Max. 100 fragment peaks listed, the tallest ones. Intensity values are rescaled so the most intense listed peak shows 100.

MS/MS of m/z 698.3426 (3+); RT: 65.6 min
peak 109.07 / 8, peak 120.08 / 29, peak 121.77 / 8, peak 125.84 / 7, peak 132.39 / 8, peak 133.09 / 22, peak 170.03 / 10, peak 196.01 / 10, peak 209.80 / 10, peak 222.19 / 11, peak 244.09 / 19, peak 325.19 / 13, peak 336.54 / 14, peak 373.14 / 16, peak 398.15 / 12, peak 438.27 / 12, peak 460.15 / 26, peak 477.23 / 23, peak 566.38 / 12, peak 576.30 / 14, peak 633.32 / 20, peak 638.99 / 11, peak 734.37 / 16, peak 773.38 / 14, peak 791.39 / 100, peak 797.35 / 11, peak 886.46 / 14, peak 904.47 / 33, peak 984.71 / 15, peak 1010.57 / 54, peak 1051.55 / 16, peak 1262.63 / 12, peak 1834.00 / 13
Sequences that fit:
1. NEELANSGINFIGTGVSGGEK (fairly confident)
Modified residues: none
Mass error: -0.6 ppm
Matched intensity: 51%
Bonds covered: 9 of 20
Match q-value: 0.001
Neutral mass: 2092.006 Da
Order not fixed by the main ion series: N1-E2, L4-N10, S17-K21
Explained peaks:
m/z 120.08: F immonium
m/z 244.09: b2
m/z 373.14: b3
m/z 477.23: y5
m/z 576.30: y6
m/z 633.32: y7
m/z 734.37: y8
m/z 773.38: y9-H2O
m/z 791.39: y9
m/z 886.46: y10-H2O
m/z 904.47: y10
m/z 1051.55: y11

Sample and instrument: Organism of origin: Streptococcus pneumoniae. The sample: strain: CCUG 17113; material: intact cells (surface-shaved peptides); medium: Columbia agar with 5% horse blood; time: 18 h (stationary phase); extract: trypsin surface shaving; method: Orbitrap Fusion Lumos, DDA. Protein cleavage by trypsin.